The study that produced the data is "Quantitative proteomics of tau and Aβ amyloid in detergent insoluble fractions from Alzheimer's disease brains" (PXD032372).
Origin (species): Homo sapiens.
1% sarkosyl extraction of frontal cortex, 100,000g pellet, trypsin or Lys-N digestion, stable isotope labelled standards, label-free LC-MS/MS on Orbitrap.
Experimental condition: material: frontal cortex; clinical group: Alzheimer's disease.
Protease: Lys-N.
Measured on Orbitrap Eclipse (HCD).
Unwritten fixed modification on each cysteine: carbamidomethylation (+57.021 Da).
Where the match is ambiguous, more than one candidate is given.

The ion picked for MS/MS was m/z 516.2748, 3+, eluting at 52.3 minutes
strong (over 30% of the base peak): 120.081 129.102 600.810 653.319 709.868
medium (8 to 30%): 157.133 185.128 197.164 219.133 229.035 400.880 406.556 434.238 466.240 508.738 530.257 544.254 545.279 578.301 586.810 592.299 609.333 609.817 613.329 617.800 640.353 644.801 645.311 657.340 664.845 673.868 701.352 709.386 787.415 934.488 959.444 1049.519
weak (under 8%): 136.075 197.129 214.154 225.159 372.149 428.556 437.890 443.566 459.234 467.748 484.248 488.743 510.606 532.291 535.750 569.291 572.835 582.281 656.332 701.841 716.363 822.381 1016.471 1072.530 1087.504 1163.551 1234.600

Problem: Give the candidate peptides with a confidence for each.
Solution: KLAANDFFRHQLS 99%

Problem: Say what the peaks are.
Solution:
219.133  y(2)
484.248  y(4)
640.353  y(5)
787.415  y(6)
934.488  y(7)
467.748  y(7)^2+
1049.519  y(8)
1163.551  y(9)
582.281  y(9)^2+
1234.600  y(10)
617.800  y(10)^2+
653.319  y(11)^2+
709.868  y(12)^2+
613.329  b(6)
532.291  b(9)^2+
600.810  b(10)^2+
664.845  b(11)^2+
466.240  y(4)-H2O
459.234  y(7)-NH3^2+
644.801  y(11)-NH3^2+
701.352  y(12)-NH3^2+
225.159  b(2)-NH3
592.299  b(10)-NH3^2+
656.332  b(11)-NH3^2+
510.606  precursor-NH3^3+
157.133  LA-CO internal
185.128  LA internal
372.149  AAND internal
569.291  FRHQ internal
120.081  immonium F